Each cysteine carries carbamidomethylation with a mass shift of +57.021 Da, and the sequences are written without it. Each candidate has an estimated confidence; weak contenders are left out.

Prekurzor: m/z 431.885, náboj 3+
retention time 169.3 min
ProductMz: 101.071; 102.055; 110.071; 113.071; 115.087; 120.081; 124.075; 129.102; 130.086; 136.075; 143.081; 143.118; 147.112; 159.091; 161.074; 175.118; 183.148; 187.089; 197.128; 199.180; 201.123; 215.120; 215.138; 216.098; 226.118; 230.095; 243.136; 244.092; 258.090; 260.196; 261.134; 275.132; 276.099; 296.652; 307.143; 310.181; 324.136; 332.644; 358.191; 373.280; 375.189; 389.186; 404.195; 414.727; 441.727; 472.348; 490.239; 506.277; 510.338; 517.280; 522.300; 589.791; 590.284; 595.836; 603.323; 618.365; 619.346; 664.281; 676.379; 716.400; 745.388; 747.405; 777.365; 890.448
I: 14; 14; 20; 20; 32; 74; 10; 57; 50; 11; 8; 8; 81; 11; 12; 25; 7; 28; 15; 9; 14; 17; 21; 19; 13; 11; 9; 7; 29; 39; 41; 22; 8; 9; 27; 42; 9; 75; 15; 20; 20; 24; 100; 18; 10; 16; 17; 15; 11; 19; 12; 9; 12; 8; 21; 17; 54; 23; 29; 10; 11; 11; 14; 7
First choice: PQWHDLLPCK (99%)
Modifications: only the fixed ones | Elemental formula: C59H88N16O15S | Theoretical neutral mass: 1292.6336 Da | Cleavages seen: 8 of 9 | Protein match: DnaJ homolog subfamily C member 1 (DNAJC1, Q96KC8) | Residues: 217-226 | Observed mass: 1292.633 Da | Order not shown by the fragments: P1-Q2
Interpreted peaks:
404.20	y3
147.11	y1
332.64	b5 2+
129.10	y1-H2O
130.09	y1-NH3
307.14	y2
389.19	b6 2+
664.28	b5
275.13	b4 2+
110.07	imm. H
517.28	y4
101.07	imm. Q
777.37	b6
226.12	b2
590.28	y9-NH3 2+
745.39	y6
159.09	imm. W
441.73	y7 2+
589.79	y9-H2O 2+
890.45	b7

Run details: Biological source: Homo sapiens. Experimental condition: material: primary fallopian tube epithelial cells. Proteins were cut into peptides with trypsin. Dissociation method: HCD.